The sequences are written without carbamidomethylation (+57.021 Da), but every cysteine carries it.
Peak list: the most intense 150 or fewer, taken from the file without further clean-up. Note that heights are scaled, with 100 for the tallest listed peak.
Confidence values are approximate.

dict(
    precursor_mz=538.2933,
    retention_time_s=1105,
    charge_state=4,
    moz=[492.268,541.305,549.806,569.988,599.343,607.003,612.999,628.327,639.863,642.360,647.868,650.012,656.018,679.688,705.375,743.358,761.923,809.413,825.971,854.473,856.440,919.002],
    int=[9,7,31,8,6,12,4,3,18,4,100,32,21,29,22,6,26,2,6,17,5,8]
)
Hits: no confident match
Observed mass: 2149.144 Da

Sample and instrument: The sample was obtained from Arabidopsis thaliana. Experimental condition: material: rosette leaf, StrepTactin affinity eluate. Protein cleavage by trypsin. Instrument for these spectra: Q Exactive.